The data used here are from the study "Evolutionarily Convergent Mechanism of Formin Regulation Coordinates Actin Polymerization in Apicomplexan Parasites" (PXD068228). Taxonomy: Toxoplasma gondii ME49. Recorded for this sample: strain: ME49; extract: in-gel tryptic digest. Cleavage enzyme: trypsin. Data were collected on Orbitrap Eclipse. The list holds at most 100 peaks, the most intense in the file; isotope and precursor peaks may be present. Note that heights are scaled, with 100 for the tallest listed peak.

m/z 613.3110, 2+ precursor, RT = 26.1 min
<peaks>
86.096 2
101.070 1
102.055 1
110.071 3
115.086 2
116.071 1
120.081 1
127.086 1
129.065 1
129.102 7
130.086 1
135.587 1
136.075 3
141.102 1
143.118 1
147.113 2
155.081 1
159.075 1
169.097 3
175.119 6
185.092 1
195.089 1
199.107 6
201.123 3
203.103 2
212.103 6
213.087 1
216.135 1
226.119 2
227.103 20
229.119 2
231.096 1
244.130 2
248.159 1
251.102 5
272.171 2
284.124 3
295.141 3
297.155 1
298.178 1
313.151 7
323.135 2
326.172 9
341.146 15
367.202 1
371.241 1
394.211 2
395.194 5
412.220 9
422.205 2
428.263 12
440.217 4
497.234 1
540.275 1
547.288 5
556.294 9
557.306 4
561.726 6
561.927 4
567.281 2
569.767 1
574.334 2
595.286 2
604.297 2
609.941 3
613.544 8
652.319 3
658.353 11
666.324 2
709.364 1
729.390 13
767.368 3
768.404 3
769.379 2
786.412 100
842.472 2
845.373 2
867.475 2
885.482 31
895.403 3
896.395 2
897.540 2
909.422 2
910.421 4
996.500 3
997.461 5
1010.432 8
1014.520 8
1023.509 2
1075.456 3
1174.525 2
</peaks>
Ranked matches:
1) GGPEVGATEGPVR (confidence 0.99)
Formula: C51H84N16O19
Monoisotopic mass: 1224.6099 Da
Precursor mass error: -2.0 ppm
Intensity explained: 69%
Bonds covered: 10 of 12
Source protein: Ppg3 (TGME49_221630, S8FE23)
Location: 406-418
Species: Toxoplasma gondii
Observed mass: 1224.607 Da
Peaks accounted for: 175.119 y1 +R, 371.241 y3 +PV, 428.263 y4 +G, 557.306 y5 +E, 658.353 y6 +T, 729.390 y7 +A, 786.412 y8 +G, 885.482 y9 +V, 1014.520 y10 +E, 556.294 y11^2 +P, 212.103 b3 +GGP, 341.146 b4 +E, 440.217 b5 +V, 497.234 b6 +G, 540.275 y5-NH3, 768.404 y8-H2O, 769.379 y8-NH3, 867.475 y9-H2O, 547.288 y11-H2O^2, 323.135 b4-H2O, 422.205 b5-H2O, 313.151 a4, 412.220 a5, 101.070 internal-GA-CO, 127.086 internal-GP-CO, 129.065 internal-GA, 155.081 internal-GP, 199.107 internal-PE-CO, 201.123 internal-EV-CO, 203.103 internal-TE-CO, 213.087 internal-TE-H2O, 227.103 internal-PE, 229.119 internal-EV, 231.096 internal-TE, 284.124 internal-GPE, 326.172 internal-PEV, 102.055 Imm-E